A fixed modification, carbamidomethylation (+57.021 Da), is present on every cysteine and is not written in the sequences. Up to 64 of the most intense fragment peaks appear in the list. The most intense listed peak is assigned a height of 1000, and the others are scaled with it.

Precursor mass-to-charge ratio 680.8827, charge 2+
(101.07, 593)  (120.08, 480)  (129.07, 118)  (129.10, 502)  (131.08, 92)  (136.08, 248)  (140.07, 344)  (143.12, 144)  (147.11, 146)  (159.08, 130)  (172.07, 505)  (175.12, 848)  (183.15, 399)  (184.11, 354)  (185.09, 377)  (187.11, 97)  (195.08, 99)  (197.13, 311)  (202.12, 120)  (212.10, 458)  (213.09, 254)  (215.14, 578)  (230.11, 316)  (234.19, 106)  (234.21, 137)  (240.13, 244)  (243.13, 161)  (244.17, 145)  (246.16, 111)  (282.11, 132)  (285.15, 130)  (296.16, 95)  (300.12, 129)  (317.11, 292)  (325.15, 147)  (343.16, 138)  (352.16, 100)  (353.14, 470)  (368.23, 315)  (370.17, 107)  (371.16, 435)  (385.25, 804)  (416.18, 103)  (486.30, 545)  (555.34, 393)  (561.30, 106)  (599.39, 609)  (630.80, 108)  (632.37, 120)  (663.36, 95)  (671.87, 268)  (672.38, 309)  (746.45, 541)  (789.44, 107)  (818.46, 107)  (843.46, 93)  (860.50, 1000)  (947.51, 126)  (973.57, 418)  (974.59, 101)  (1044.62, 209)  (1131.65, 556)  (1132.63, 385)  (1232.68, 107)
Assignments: y1 = 175.12; y3 = 385.25; y4 = 486.30; y5 = 599.39; y6 = 746.45; y7 = 860.50; y8 = 973.57; y9 = 1044.62; y10 = 1131.65; y11 = 1232.68; b2 = 230.11; y3-NH3 = 368.23; y7-NH3 = 843.46; b2-H2O = 212.10; b2-NH3 = 213.09; b3-NH3 = 300.12; b4-H2O = 370.17; b4-NH3 = 371.16; a1 = 101.07; a2 = 202.12; precursor-H2O²⁺ = 671.87; precursor-NH3²⁺ = 672.38; internal-SA-CO = 131.08; internal-SA = 159.08; internal-LT-H2O = 197.13; internal-LT = 215.14; imm(F) = 120.08
Best candidate: QTSALNFLTPLR - very strong
Precursor error: -0.1 ppm | Intensity explained: 59% | Bond coverage: 10 of 11 | From protein: Endophilin-B1 (SH3GLB1, Q9Y371) | Residues: 137-148 | Organism: Homo sapiens | Order taken from the database: P10-L11

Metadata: Organism of origin: Homo sapiens. Recorded for this sample: material: lung tissue; clinical group: lung squamous cell carcinoma tumor; method: label-free LC-MS/MS, Q Exactive, basic reversed-phase fractionation; fraction: bRPLC fraction 01. Fragmentation technique: HCD.